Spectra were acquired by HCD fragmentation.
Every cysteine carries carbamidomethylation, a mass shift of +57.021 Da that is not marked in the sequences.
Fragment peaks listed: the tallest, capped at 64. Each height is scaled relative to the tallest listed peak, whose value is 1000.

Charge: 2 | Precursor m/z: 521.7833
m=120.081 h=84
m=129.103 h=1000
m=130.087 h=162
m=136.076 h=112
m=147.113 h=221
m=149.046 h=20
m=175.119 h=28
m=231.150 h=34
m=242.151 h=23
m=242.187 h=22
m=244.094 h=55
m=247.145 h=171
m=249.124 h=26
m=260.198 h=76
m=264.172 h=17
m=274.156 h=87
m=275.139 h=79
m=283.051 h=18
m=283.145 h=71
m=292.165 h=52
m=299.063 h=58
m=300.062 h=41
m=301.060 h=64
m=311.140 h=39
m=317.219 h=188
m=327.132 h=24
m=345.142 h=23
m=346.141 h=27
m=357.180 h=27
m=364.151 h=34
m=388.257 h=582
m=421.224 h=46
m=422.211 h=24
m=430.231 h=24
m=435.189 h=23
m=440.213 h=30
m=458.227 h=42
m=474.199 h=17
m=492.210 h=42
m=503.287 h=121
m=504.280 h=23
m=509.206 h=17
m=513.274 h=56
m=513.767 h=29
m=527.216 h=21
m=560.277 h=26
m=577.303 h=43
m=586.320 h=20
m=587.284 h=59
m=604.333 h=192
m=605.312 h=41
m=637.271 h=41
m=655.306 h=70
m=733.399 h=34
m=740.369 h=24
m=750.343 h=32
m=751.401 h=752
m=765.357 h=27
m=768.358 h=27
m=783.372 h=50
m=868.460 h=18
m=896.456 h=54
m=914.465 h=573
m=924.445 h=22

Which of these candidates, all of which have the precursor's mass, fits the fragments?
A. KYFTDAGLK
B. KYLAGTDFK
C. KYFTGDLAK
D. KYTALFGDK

Option A. Matched b and y ions stand at 12 for A, 5 for B, 7 for C and 5 for D.

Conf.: 99%
Assignments:
120.08: immonium F
129.10: y(1)-H2O
130.09: y(1)-NH3
136.08: immonium Y
147.11: y(1)
242.15: internal AGL
242.19: y(2)-H2O
244.09: internal DAG
249.12: internal FT
260.20: y(2)
264.17: a(2)
274.16: b(2)-H2O
275.14: b(2)-NH3
283.15: internal YF-CO
292.17: b(2)
311.14: internal YF
317.22: y(3)
345.14: internal TDAG
346.14: internal FTD-H2O
357.18: internal DAGL
364.15: internal FTD
388.26: y(4)
421.22: b(3)-H2O
422.21: b(3)-NH3
435.19: internal FTDA
440.21: b(8)-NH3++
503.29: y(5)
513.27: prec-NH3++
527.22: internal YFTD
586.32: y(6)-H2O
604.33: y(6)
655.31: b(5)
751.40: y(7)
765.36: b(7)-H2O
783.37: b(7)
868.46: a(8)
896.46: b(8)
914.47: y(8)